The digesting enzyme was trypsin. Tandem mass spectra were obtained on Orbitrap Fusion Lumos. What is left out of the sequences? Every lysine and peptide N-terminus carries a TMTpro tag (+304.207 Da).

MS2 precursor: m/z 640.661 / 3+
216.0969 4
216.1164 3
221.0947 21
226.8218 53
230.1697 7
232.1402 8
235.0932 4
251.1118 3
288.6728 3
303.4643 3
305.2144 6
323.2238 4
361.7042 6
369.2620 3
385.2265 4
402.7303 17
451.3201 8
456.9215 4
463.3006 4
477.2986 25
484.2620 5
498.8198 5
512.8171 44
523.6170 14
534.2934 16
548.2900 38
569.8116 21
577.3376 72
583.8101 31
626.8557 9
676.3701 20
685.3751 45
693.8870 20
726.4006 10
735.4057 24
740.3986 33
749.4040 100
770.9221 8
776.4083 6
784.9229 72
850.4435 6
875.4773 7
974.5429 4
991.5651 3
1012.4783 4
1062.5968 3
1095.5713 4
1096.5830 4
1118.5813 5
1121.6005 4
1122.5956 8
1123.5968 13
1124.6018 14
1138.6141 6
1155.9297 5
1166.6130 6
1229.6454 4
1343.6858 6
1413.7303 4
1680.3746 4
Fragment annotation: y2 +MA at 221.0947, b1++ +K at 369.2620, b3++ +SE at 477.2986, b4++ +A at 512.8171, b5++ +E at 577.3376, b7++ +ES at 685.3751, b8++ +Q at 749.4040, b9++ +A at 784.9229, b10++ +M at 850.4435, b7-H2O++ at 676.3701, b8-H2O++ at 740.3986, b9-NH3++ at 776.4083, SQ internal at 216.0969, cleaved tag at 305.2144
Assignment: KSEAEESQAMMA - firm, 99%
Modifications: only the fixed ones
Elemental formula: C67[13C]14H136N16[15N]4O28S2
Theoretical neutral mass: 1918.9625 Da
Matched intensity: 51%
Bond coverage: 8 of 11
Peptide ends: one end was not made by the enzyme
Residues whose order the peaks leave open: S2-E3, E6-S7, M11-A12